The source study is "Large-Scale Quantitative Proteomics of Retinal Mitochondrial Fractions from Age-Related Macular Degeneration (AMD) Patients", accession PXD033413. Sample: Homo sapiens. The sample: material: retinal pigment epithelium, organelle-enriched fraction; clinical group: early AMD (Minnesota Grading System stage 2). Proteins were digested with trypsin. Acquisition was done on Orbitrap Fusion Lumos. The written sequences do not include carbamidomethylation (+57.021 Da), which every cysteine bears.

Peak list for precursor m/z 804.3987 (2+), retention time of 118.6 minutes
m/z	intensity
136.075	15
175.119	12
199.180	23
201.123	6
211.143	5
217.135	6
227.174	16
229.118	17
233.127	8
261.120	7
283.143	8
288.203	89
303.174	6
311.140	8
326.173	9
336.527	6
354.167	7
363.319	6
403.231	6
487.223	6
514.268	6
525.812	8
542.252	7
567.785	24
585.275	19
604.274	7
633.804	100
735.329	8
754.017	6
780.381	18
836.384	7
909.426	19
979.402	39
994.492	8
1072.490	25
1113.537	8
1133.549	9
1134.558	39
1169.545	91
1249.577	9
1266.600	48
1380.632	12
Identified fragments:
- 175.119: y1 +R
- 288.203: y2 +L
- 403.231: y3 +D
- 780.381: y6 +TFE
- 909.426: y7 +E
- 1072.490: y8 +Y
- 1169.545: y9 +P
- 585.275: y9++
- 1266.600: y10 +P
- 633.804: y10++
- 229.118: b2 +LD
- 1249.577: y10-NH3
- 201.123: a2
- 211.143: internal LP
- 326.173: internal DLP
- 735.329: internal PPYETF
- 136.075: imm. Y
Sequence: LDLPPYETFEDLR (confidence 0.99)
Monoisotopic mass: 1606.7879 Da | Share of listed intensity explained: 63% | Bonds covered: 9 of 12 | From protein: E3 ubiquitin-protein ligase NEDD4-like (NEDD4L, Q96PU5) | Measured neutral mass: 1606.783 Da | Residues whose order the peaks leave open: L1-D2, T8-E10